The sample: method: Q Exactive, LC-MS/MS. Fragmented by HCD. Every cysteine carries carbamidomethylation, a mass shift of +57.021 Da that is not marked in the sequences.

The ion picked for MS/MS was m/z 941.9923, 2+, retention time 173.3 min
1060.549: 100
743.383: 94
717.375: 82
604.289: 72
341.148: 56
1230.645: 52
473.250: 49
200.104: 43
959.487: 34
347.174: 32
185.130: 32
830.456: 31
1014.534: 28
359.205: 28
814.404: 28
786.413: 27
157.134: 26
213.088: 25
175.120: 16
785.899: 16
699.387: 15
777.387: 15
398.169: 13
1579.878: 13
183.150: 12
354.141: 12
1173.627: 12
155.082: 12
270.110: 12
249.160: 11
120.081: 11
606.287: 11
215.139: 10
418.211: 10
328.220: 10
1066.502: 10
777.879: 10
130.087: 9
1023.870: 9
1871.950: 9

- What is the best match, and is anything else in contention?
  ALAGPDQGITEILMNRPS
Confidence in the match: 99%

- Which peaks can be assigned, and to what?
  1060.55 y(9)+; 717.38 y(6)+; 604.29 y(5)+; 341.15 int(PDQ); 1230.65 y(11)+; 473.25 y(4)+; 959.49 y(8)+; 185.13 b(2)+; 830.46 y(7)+; 359.21 y(3)+; 814.40 y(15)++; 157.13 a(2)+; 213.09 int(PD); 785.90 y(14)++; 777.39 y(14)-NH3++; 398.17 int(GPDQ); 1173.63 y(10)+; 155.08 int(GP); 270.11 int(GPD); 215.14 int(IT)

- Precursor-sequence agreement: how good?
  With a calculated m/z of 941.9882, the error comes to +4.4 ppm.

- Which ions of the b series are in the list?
  b2.

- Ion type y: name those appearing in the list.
  y3, y4, y5, y6, y7, y8, y9, y10, y11, y14 and y15.

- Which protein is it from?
  Enoyl-CoA hydratase domain-containing protein 2, mitochondrial (ECHDC2, Q86YB7), residues 34 to 51.